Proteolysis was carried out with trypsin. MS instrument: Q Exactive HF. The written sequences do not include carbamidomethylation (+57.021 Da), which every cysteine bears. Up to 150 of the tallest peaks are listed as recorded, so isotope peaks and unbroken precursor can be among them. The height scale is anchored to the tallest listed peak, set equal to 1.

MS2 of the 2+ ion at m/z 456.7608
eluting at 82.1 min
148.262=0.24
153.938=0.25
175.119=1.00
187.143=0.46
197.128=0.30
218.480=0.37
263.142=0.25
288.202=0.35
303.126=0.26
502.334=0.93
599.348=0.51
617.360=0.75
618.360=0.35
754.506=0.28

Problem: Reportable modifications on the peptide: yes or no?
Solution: Yes. On the peptide: cyclisation to pyroglutamate on the N-terminus.

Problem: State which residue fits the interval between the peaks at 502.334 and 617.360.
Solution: The spacing of 115.026 matches aspartate (D), whose residue mass is 115.027.

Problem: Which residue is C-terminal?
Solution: Arginine, written R.

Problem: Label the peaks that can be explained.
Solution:
y1: 175.119
y2: 288.202
y4: 502.334
y5-H2O: 599.348
y5: 617.360
y5 13C: 618.360

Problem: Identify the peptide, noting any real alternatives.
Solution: [-17.0265]-QALDTLIR
Match confidence: 99%

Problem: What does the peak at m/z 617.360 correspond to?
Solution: m/z 617.360 is due to y5, that is, the last 5 residues (DTLIR), charge 1+.

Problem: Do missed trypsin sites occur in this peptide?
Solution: Zero missed sites.

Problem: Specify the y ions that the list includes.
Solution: y1, y2, y4 and y5.

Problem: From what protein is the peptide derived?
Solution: Translation elongation factor EF-3 (CEF3, A0A9P8SP00), residues 329 to 336; number of other genes with the same peptide: 1.